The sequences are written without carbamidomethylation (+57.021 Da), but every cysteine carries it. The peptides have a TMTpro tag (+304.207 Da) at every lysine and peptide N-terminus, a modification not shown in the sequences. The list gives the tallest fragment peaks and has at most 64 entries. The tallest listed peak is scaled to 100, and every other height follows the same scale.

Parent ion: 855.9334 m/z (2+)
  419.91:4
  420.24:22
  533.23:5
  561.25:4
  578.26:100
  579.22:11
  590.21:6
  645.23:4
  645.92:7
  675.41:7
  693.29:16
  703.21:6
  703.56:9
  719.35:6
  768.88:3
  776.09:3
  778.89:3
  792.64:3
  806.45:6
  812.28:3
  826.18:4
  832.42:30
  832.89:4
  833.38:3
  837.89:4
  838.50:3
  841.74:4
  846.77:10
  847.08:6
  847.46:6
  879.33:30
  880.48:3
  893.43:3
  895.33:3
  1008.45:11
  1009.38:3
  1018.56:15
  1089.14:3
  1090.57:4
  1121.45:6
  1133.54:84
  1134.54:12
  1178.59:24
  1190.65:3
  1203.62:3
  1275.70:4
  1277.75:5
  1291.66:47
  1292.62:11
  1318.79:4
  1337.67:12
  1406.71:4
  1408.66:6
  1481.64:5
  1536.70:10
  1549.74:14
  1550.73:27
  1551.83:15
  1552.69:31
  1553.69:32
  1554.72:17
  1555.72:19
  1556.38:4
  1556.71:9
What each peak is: 420.24 -> b1+, 533.23 -> b2+, 578.26 -> y5+, 579.22 -> y5+ iso1, 693.29 -> y6+, 703.56 -> b4+, 832.42 -> b5+, 846.77 -> prec-H2O++, 879.33 -> y8+, 880.48 -> y8+ iso1, 1008.45 -> y9+, 1009.38 -> y9+ iso1, 1018.56 -> b7+, 1121.45 -> y10+, 1133.54 -> b8+, 1134.54 -> b8+ iso1, 1178.59 -> y11+, 1190.65 -> b9+, 1291.66 -> y12+, 1292.62 -> y12+ iso1, 1337.67 -> b10+, 1408.66 -> b11+, 1536.70 -> b12+
First choice: DLGIEGEDGFAQR
How sure: almost certain
PTMs: only the fixed ones; Calculated mass: 1709.8545 Da; Precursor mass error: -1.3 ppm; Matched intensity: 61%; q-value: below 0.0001; Precursor neutral mass: 1709.852 Da

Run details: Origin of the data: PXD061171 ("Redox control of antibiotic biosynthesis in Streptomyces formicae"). The biological material was derived from Streptomyces formicae. Conditions of this sample: material: whole-cell biomass; medium: SFM agar; time: 5 days growth. Protease: trypsin. Setup: Orbitrap Eclipse, CID. MS2 resolution: low (0.5 m/z tolerance).